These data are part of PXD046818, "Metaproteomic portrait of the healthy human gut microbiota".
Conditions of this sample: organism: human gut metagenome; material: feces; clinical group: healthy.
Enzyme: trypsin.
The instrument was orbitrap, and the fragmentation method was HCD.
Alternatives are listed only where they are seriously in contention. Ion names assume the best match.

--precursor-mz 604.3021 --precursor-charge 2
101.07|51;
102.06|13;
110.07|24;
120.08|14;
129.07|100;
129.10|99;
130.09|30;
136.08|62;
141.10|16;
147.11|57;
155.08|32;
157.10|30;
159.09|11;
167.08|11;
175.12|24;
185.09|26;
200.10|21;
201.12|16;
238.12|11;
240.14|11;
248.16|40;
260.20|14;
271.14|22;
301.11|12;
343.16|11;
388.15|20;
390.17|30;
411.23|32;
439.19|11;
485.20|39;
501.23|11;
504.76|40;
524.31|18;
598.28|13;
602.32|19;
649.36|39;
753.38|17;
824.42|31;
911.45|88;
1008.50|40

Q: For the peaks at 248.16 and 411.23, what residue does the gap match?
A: Gap: 163.07 | Match: tyrosine (Y) | Residue mass: 163.06

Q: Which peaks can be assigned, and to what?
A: 147.11 [y1] | 248.16 [y2] | 411.23 [y3] | 524.31 [y4] | 753.38 [y6] | 824.42 [y7] | 911.45 [y8] | 1008.50 [y9] | 504.76 [y9²⁺] | 129.07 [b2] | 200.10 [b3] | 129.10 [y1-H2O] | 130.09 [y1-NH3] | 101.07 [a2] | 157.10 [PS-CO internal] | 167.08 [PS-H2O internal] | 185.09 [PS internal] | 240.14 [AAP internal] | 301.11 [AND internal] | 343.16 [NDL internal] | 388.15 [SAND internal] | 485.20 [PSAND internal] | 598.28 [PSANDL internal] | 136.08 [imm. Y]

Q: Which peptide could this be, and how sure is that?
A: {"GAAPSANDLYTK": "99%"}